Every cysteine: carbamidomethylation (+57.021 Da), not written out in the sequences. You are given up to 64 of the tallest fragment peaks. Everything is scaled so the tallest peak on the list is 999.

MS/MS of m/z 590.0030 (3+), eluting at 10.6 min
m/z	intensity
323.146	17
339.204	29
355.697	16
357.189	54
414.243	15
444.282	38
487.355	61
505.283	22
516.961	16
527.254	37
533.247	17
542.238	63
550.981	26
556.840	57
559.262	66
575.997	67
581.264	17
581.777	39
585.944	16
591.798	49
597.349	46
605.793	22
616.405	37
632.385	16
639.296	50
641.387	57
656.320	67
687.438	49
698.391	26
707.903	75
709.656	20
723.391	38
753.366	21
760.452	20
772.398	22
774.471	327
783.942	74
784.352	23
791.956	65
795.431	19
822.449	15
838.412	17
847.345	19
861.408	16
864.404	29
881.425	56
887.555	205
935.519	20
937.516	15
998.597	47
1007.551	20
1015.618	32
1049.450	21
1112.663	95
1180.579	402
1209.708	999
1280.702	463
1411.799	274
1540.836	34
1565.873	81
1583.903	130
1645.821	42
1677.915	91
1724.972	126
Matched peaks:
487.355  y4
616.405  y5
687.438  y6
774.471  y7
887.555  y8
444.282  y8(2+)
1015.618  y9
1112.663  y10
556.840  y10(2+)
1209.708  y11
1411.799  y13
357.189  b3
559.262  b5
656.320  b6
753.366  b7
881.425  b8
998.597  y9-17
542.238  b5-17
639.296  b6-17
864.404  b8-17
339.204  internal PQI
Candidate peptides:
  [Carbamyl]-GQKMAPPQISAEVLKK | favoured, 80%
  GQK[Carbamyl]MAPPQISAEVLKK | outside chance, 10%
Protein match: Chaperone protein DnaK (dnaK, P0A6Z0)
Taxon: Escherichia coli
Observed mass: 1766.987 Da

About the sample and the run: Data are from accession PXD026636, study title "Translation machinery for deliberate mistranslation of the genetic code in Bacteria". Derived from Escherichia coli. The sample: material: affinity-purified GFP-mCherry reporter protein; extract: trypsin and chymotrypsin digest. The digest was prepared with trypsin. For these measurements the instrument was timsTOF Pro.